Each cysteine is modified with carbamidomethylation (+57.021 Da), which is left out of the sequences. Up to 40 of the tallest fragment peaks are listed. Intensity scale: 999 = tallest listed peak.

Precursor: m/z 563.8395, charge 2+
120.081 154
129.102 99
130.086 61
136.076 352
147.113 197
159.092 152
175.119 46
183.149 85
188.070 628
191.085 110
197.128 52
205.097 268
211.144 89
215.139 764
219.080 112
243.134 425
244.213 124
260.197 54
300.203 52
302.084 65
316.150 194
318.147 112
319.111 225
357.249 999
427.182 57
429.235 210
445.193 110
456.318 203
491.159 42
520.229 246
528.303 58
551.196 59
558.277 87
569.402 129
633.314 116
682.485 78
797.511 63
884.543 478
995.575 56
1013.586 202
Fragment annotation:
y(1) +K	147.11
y(2) +L	260.20
y(3) +P	357.25
y(4) +V	456.32
y(5) +I	569.40
y(6) +I	682.49
y(7) +D	797.51
y(8) +S	884.54
y(9) +E	1013.59
b(2) +IE	243.13
b(4) +SD	445.19
b(5) +I	558.28
y(1)-18	129.10
y(1)-17	130.09
y(9)-18	995.58
b(4)-18	427.18
a(2)	215.14
int PL-28	183.15
int VP	197.13
int PL	211.14
int SDI	316.15
int SDII	429.24
Top hit: IESDIIVPLK
Confidence: 0.99
Monoisotopic mass: 1125.6645 Da
Precursor mass error: -0.1 ppm
Matched intensity: 62%
Bonds covered: 9 of 9
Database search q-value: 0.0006
Protein match: SH3 domain protein (EHI_187770, C4M9I2)
Observed mass: 1125.664 Da
Residues whose order the peaks leave open: none

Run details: Source species: Entamoeba histolytica HM-1:IMSS. Experimental condition: strain: HM-1:IMSS; material: trophozoites; genotype: empty vector (pEhEx-HA mock); treatment: DSP crosslinking; medium: BIS medium; extract: anti-HA co-immunoprecipitation eluate. The protease used was trypsin. Source instrument: Orbitrap Fusion Lumos.